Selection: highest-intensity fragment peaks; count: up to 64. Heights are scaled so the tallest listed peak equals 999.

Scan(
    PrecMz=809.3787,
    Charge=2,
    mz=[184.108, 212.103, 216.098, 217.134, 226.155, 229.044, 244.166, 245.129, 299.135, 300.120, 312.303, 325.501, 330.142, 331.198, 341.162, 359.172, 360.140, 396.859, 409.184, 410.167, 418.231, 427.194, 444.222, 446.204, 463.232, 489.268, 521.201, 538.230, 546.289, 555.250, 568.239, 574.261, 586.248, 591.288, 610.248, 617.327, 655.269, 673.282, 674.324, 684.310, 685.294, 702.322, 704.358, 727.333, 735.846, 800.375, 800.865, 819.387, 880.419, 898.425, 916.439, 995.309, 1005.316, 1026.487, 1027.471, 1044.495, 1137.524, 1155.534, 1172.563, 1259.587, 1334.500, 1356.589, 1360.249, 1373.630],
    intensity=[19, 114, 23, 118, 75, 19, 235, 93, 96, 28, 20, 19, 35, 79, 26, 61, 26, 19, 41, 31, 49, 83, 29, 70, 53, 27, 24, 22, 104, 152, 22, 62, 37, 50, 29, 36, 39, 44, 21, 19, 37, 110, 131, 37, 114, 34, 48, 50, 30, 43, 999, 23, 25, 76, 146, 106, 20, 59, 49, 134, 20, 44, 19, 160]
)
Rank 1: FPNSQQPDSAGASSPK
Conf.: 0.99
Modifications: none; Molecular formula: C68H104N20O26; Error: -0.1 ppm; Intensity explained: 86%; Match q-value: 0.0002; Protein match: SRP-independent targeting protein 1 (SND1, Q04007); Organism: Saccharomyces cerevisiae; Order taken from the database: P15-K16
What each peak is: internal-PN-CO at 184.11, internal-PN at 212.10, internal-SQ at 216.10, a2 at 217.13, y2-H2O at 226.16, y2 at 244.17, b2 at 245.13, internal-PNS at 299.14, internal-PDS at 300.12, internal-NSQ at 330.14, y3 at 331.20, b3-H2O at 341.16, b3 at 359.17, y4 at 418.23, internal-PNSQ at 427.19, b4 at 446.20, y5 at 489.27, y6 at 546.29, internal-PNSQQ at 555.25, b5 at 574.26, y7 at 617.33, a6 at 674.32, b6-H2O at 684.31, b6-NH3 at 685.29, b6 at 702.32, y8 at 704.36, y15-NH3++ at 727.33, y15++ at 735.85, prec-H2O++ at 800.38, prec-NH3++ at 800.87, y9 at 819.39, y10-H2O at 898.43, y10 at 916.44, y11-H2O at 1026.49, y11-NH3 at 1027.47, y11 at 1044.50, y12-NH3 at 1155.53, y12 at 1172.56, y13 at 1259.59, b14-H2O at 1356.59, y14 at 1373.63

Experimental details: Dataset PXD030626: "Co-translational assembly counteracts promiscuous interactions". Material from Saccharomyces cerevisiae was analysed. The peptides come from proteins digested with trypsin. The data come from Orbitrap Fusion Lumos. The peak lists were processed by MaxQuant, which moves fragments of known charge to their 1+ m/z.